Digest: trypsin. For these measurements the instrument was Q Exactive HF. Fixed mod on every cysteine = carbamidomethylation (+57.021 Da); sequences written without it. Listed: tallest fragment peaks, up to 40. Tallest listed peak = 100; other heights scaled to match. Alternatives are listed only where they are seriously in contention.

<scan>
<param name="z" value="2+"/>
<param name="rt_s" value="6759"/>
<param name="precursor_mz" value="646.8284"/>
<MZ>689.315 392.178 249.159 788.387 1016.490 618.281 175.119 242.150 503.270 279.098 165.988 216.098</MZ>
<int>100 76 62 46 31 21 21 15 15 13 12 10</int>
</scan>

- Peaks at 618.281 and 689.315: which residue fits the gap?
  The distance between the peaks is 71.034, which fits the residue mass of alanine (A), 71.037.

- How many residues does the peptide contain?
  Length: 11 residues.

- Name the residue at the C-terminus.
  Arginine, written R.

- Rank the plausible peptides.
  LYDLVAAEENR
Est. probability: 0.99
Other candidates: nothing close

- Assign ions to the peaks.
  m/z 689.315: y6
m/z 392.178: b3
m/z 249.159: a2
m/z 788.387: y7
m/z 1016.490: y9
m/z 618.281: y5
m/z 175.119: y1
m/z 242.150: int(VAA)
m/z 279.098: int(YD)

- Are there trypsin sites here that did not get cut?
  None.